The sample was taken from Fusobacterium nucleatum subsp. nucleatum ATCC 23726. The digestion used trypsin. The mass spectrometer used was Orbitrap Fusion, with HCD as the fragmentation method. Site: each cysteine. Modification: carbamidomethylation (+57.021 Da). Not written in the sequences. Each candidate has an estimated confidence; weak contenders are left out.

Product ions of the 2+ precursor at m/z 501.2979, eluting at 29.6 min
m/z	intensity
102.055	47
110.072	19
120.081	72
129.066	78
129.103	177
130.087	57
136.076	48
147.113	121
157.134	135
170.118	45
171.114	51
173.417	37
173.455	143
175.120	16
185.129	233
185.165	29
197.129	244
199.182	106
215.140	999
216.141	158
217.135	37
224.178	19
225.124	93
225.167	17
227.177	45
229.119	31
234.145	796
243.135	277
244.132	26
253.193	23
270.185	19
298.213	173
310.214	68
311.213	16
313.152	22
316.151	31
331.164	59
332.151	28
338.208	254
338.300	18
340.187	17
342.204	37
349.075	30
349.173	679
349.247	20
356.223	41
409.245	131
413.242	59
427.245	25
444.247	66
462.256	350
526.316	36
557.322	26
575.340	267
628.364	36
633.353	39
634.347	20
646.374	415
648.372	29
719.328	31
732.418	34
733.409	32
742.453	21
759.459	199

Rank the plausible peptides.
{"EIIALIN[+0.9840]SK": "99%"}

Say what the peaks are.
a1+ 102.055, y1-H2O+ 129.103, y1-NH3+ 130.087, y1+ 147.113, int(IA-CO) 157.134, int(IA) 185.129, int(II-CO) 199.182, a2+ 215.140, a2+ isotope 216.141, b2-H2O+ 225.124, int(II) 227.177, int(IN[+0.9840]) 229.119, y2+ 234.145, b2+ 243.135, int(IIA) 298.213, int(IN[+0.9840]S) 316.151, y3-H2O+ 331.164, y3-NH3+ 332.151, b3-H2O+ 338.208, int(LIN[+0.9840]) 342.204, y3+ 349.173, b3+ 356.223, b4-H2O+ 409.245, int(ALIN[+0.9840]) 413.242, y4-H2O+ 444.247, y4+ 462.256, y5+ 575.340, y6-H2O+ 628.364, y6+ 646.374, y7+ 759.459

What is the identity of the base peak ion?
At m/z 215.140: a2+, corresponding to the first 2 residues (EI), charge 1+, minus CO.